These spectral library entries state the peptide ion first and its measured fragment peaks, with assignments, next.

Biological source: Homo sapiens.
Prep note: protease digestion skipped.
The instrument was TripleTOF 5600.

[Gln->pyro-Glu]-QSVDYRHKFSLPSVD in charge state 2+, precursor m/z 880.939
#1 (129.10 26)
#2 (136.08 13) = Y immonium
#3 (167.09 20)
#4 (187.10 15)
#5 (233.11 24) = y2
#6 (266.15 30)
#7 (266.17 17)
#8 (313.18 14)
#9 (413.17 25) = b4
#10 (417.19 50)
#11 (417.20 42) = y4
#12 (417.20 30)
#13 (417.21 30)
#14 (671.34 12)
#15 (674.84 13) = y11++
#16 (732.33 21) = b6
#17 (732.34 30)
#18 (841.39 14) = a7
#19 (869.39 32) = b7
#20 (869.41 22)
#21 (886.40 14)
#22 (886.42 20)
#23 (886.43 14)
#24 (886.46 19)
#25 (904.50 13)
#26 (932.50 20)
#27 (997.48 18) = b8
#28 (997.50 32)
#29 (1065.53 19)
#30 (1116.56 22) = a9
#31 (1143.52 17)
#32 (1144.54 12)
#33 (1144.56 12) = b9
#34 (1144.58 15)
#35 (1213.57 25) = b10-H2O
#36 (1213.59 18)
#37 (1213.60 13)
#38 (1213.61 23)
#39 (1231.59 26) = b10
#40 (1297.58 12)
#41 (1316.66 71)
#42 (1316.68 42) = a11
#43 (1316.69 42)
#44 (1316.71 35)
#45 (1316.73 22)
#46 (1327.63 13) = b11-NH3
#47 (1344.64 19)
#48 (1344.65 19)
#49 (1344.67 39) = b11
#50 (1344.68 85)
#51 (1344.70 29)
#52 (1344.73 48)
#53 (1359.64 12)
#54 (1423.73 12) = b12-H2O
#55 (1441.74 12) = b12
#56 (1463.72 16) = y12
#57 (1527.84 13)
#58 (1600.81 14)
#59 (1609.85 17) = b14-H2O
#60 (1627.86 19) = b14
#61 (1760.82 45)
#62 (1760.86 100) = prec
#63 (1760.91 55)
#64 (2687.41 30)
Estimated confidence: almost certain

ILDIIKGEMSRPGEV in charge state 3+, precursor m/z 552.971
#1 (129.10 23)
#2 (199.17 14)
#3 (199.18 39) = a2
#4 (201.12 17)
#5 (201.13 27)
#6 (227.17 21) = b2
#7 (229.11 16) = y2-H2O
#8 (229.13 8)
#9 (239.15 8)
#10 (342.20 19) = b3
#11 (342.21 14)
#12 (401.20 11) = y4
#13 (545.27 13) = y10++
#14 (644.33 8)
#15 (644.33 12) = y6
#16 (644.34 9)
#17 (657.33 11)
#18 (689.36 8)
#19 (692.30 9)
#20 (692.32 9)
#21 (716.39 15)
#22 (716.41 10)
#23 (775.36 10)
#24 (775.38 8) = y7
#25 (775.39 18)
#26 (904.42 8) = y8
#27 (961.41 32)
#28 (961.42 19)
#29 (961.43 53)
#30 (961.44 46) = y9
#31 (961.45 85)
#32 (961.47 62)
#33 (961.49 16)
#34 (961.50 9)
#35 (990.44 9)
#36 (1089.51 26)
#37 (1089.52 23)
#38 (1089.53 46) = y10
#39 (1089.55 44)
#40 (1089.56 13)
#41 (1089.57 13)
#42 (1089.59 10)
#43 (1202.60 7)
#44 (1202.63 28) = y11
#45 (1202.65 15)
#46 (1315.70 8) = y12
#47 (1315.73 12)
#48 (1426.76 10)
#49 (1429.69 9)
#50 (1430.71 100)
#51 (1430.75 78) = y13
#52 (1430.77 59)
#53 (1430.83 12)
#54 (1437.72 8)
#55 (1537.76 10)
#56 (1543.79 8)
#57 (1543.81 21) = y14
#58 (1543.83 19)
#59 (1543.84 12)
#60 (1543.90 18)
#61 (1656.73 13)
#62 (1656.88 41) = prec
#63 (1656.91 46)
#64 (1929.93 9)
Estimated confidence: almost certain

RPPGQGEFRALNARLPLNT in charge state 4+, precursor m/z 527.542
#1 (110.07 8)
#2 (110.08 8)
#3 (112.09 15) = R-NH3 immonium
#4 (136.08 8)
#5 (183.15 12)
#6 (195.11 7)
#7 (203.10 9)
#8 (211.14 7)
#9 (216.10 16) = y2-H2O
#10 (217.08 20) = y2-NH3
#11 (239.13 12)
#12 (239.15 11)
#13 (254.16 19) = b2
#14 (259.09 11)
#15 (267.12 9)
#16 (380.24 9) = a4
#17 (408.23 7)
#18 (408.24 15) = b4
#19 (408.25 8)
#20 (425.26 16)
#21 (425.27 13)
#22 (473.26 7)
#23 (492.28 6)
#24 (507.30 8)
#25 (507.33 14)
#26 (511.22 10)
#27 (536.30 10) = b5
#28 (575.30 8) = b6-H2O
#29 (603.34 7)
#30 (616.38 8)
#31 (663.69 9)
#32 (694.36 12) = a7
#33 (722.35 12)
#34 (722.36 23) = b7
#35 (722.38 16)
#36 (725.41 7)
#37 (784.48 7) = y7
#38 (824.45 8)
#39 (869.44 6) = b8
#40 (1045.07 34)
#41 (1145.61 9)
#42 (1185.64 12)
#43 (1297.65 8)
#44 (1306.69 13) = b12-NH3
#45 (1323.70 16) = b12
#46 (1366.75 17)
#47 (1393.75 11)
#48 (1393.78 14)
#49 (1550.84 50) = b14
#50 (1554.82 13) = y14-NH3
#51 (1663.93 17) = b15
#52 (1663.99 20)
#53 (1689.94 20)
#54 (1717.96 7)
#55 (1830.95 10)
#56 (1846.02 31)
#57 (1846.06 66) = a17
#58 (1874.04 49)
#59 (1874.05 78) = b17
#60 (1988.10 61) = b18
#61 (1988.11 87)
#62 (2089.14 100)
#63 (2089.18 41)
#64 (2106.37 19)
Estimated confidence: almost certain